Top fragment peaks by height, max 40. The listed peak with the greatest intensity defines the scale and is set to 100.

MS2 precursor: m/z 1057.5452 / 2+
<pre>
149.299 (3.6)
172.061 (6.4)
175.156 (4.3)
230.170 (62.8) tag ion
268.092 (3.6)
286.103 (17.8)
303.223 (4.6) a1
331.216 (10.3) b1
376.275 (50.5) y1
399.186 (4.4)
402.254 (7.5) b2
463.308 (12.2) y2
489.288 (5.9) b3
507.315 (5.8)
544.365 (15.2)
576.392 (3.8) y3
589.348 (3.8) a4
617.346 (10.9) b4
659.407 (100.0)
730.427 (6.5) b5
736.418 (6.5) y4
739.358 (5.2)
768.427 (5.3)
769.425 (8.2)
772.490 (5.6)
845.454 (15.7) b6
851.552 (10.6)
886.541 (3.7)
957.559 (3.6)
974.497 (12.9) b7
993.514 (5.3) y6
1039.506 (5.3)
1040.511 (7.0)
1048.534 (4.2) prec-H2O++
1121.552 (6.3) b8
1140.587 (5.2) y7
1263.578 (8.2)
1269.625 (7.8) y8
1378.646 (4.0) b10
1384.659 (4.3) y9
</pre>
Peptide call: [TMT6plex]-TASQLDEFQEC[Carbamidomethyl]LSK[TMT6plex] (confident)
Modified residues: a TMT 6/10/11-plex tag on the N-terminus, carbamidomethylation on C11 and a TMT 6/10/11-plex tag on K14
Bond coverage: 12 of 13
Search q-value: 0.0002
Residues the ladder does not order: Q9-E10

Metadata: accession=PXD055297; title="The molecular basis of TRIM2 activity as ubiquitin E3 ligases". Species listed for the study: Homo sapiens and Mus musculus. Conditions of this sample: method: TMT isobaric labelling, high pH reversed-phase fractionation, nanoLC-MS/MS DDA; fraction: fraction 10. The proteins underwent trypsin digestion. How were the ions fragmented? By HCD.